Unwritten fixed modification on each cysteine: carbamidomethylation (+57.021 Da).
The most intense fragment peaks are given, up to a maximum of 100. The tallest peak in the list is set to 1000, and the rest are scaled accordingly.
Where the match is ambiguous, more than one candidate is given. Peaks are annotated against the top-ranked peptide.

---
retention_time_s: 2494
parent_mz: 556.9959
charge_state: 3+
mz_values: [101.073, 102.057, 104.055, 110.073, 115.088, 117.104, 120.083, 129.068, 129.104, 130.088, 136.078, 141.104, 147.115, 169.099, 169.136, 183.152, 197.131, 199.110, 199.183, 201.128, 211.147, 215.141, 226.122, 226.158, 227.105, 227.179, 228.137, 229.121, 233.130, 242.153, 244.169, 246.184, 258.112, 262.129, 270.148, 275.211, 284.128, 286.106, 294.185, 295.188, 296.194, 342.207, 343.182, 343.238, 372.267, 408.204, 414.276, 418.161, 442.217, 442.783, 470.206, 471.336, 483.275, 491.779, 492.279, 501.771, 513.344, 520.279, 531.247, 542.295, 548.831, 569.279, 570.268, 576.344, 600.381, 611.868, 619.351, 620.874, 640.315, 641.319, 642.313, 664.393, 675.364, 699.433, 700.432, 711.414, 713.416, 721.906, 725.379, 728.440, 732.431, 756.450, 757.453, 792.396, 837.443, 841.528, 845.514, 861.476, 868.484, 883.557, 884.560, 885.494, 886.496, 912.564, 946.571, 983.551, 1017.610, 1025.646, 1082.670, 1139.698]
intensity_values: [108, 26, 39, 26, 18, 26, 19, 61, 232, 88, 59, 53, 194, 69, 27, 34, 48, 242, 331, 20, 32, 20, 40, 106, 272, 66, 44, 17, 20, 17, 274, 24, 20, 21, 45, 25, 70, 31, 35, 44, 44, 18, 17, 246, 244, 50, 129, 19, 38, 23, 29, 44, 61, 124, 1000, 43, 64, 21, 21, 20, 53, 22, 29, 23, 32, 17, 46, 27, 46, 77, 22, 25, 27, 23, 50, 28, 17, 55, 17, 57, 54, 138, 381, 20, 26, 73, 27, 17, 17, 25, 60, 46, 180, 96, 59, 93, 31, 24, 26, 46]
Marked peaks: 147.12 y1, 275.21 y2, 372.27 y3, 471.34 y4, 600.38 y5, 728.44 y6, 841.53 y7, 912.56 y8, 1025.65 y9, 1082.67 y10, 1139.70 y11, 620.87 y12^2, 664.39 y13^2, 721.91 y14^2, 227.18 b2, 342.21 b3, 129.10 y1-H2O, 130.09 y1-NH3, 711.41 y6-NH3, 611.87 y12-H2O^2, 199.18 a2, 228.14 int GGL, 242.15 int GLA, 101.07 immonium Q, 102.06 immonium E
Candidate peptides:
- IIDSTGGLALQEVPKK - firm
Modifications: none; Precursor mass error: +12.0 ppm; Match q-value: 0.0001; Taxon: Carnobacterium divergens; Neutral mass: 1667.966 Da; Residues the ladder does not order: none
Probable second peptide in the scan: GAPEGWVAPVK, charge 2, m/z 555.81; its peaks: 129.07 b2, 226.12 b3, 246.18 y2, 343.24 y3, 414.28 y4, 513.34 y5, 699.43 y6, 756.45 y7, 885.49 y8

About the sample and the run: Experimental condition: material: bacterial cells; medium: meat simulation medium; time: exponential growth phase. Digestion: trypsin. Mass spectrometer: Q Exactive HF-X. Fragmentation method: HCD.